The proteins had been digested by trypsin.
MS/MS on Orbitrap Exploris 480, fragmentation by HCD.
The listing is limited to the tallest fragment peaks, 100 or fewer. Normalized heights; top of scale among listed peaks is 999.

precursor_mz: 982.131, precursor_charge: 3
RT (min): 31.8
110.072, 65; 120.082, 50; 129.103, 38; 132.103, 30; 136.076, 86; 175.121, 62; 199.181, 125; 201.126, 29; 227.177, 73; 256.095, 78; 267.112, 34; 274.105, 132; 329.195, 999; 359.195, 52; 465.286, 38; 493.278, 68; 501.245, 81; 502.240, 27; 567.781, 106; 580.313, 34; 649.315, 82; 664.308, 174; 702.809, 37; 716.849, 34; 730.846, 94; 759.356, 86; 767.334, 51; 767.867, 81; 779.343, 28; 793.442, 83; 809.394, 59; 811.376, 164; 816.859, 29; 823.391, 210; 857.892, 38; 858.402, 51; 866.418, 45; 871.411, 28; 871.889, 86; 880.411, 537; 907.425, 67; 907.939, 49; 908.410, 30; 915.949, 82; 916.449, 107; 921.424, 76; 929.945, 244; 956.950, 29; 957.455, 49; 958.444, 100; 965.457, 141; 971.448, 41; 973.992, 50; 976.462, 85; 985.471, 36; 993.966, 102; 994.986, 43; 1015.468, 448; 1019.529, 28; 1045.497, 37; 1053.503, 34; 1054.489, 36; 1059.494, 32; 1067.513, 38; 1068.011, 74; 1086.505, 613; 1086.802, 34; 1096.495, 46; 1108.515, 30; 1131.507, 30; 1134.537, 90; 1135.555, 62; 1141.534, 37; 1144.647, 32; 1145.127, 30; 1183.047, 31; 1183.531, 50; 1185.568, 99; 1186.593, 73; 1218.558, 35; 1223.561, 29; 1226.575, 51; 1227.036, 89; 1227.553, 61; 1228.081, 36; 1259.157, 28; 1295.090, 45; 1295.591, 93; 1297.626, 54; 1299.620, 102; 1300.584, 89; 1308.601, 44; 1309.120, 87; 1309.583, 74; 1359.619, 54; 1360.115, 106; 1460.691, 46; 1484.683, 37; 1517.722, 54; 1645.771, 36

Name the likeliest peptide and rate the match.
1. LIEHSGRPEDYYGQNVAGFFYGDPGR, 0.99

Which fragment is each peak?
110.07	immonium H
120.08	immonium F
136.08	immonium Y
175.12	y1
199.18	a2
227.18	b2
267.11	int(EH)
329.20	y3
465.29	a4
493.28	b4
501.25	y5
567.78	b10^2
580.31	b5
649.32	b11^2
664.31	y6
730.85	b12^2
759.36	b13^2
793.44	b7
811.38	y7
823.39	b14^2
871.41	b15-H2O^2
871.89	b15-NH3^2
880.41	b15^2
921.42	b16-NH3^2
929.95	b16^2
956.95	b17-NH3^2
957.46	b17-NH3^2 13C
958.44	y8
965.46	b17^2
976.46	p-NH3^3
985.47	b18-NH3^2
993.97	b18^2
1015.47	y9
1019.53	b9
1067.51	b19^2
1068.01	b19^2 13C
1086.51	y10
1183.05	y21^2
1185.57	y11
1226.58	y22^2
1295.09	y23^2
1295.59	y23^2 13C
1297.63	b11
1299.62	y12
1308.60	b23^2
1359.62	y24^2
1360.12	y24^2 13C
1460.69	b12
1484.68	y14
1517.72	b13
1645.77	b14

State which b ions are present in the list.
b2, b4, b5, b7, b9, b10, b11, b12, b13, b14, b15, b16, b17, b18, b19 and b23.

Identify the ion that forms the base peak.
m/z 329.195 is labelled y3, which refers to the last 3 residues (PGR), charge 1+.

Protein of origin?
Methyl-accepting chemotaxis protein (C3Y92_11605, A0A4P6HL20, Solidesulfovibrio carbinolicus), residues 289 to 314.

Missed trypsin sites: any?
No missed sites.